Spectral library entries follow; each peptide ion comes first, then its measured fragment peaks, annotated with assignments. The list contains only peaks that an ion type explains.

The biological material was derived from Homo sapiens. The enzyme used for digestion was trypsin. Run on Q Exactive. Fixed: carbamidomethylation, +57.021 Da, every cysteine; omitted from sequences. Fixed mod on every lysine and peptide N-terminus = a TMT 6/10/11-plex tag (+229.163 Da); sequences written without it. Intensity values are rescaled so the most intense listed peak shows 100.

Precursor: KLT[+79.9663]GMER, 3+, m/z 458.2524
112.087, 22 = imm R-17 | 158.092, 23 = y1-17 | 175.118, 87 = y1 | 230.170, 100 = tag ion |
294.217, 28 = b1^2 | 392.277, 18 = b3-98^2 | 420.788, 43 = b4-98^2 | 425.592, 69 = p-98^3 |
486.308, 18 = b5-98^2 | 492.222, 21 = y4 | 575.259, 17 = y5-98 | 688.344, 17 = y6-98
Probability correct: 99%

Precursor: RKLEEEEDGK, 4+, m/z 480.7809
230.170, 100 = tag ion | 329.223, 13 = b4^3 | 363.755, 12 = b2-17^2 | 376.275, 46 = y1 |
386.271, 10 = b1 | 415.253, 12 = b6^3 | 420.297, 12 = b3-17^2 | 433.296, 59 = y2 |
484.818, 21 = b4-17^2 | 496.608, 12 = b8^3 | 548.323, 28 = y3 | 549.339, 21 = b5-17^2 |
557.853, 11 = b5^2
Probability correct: 99%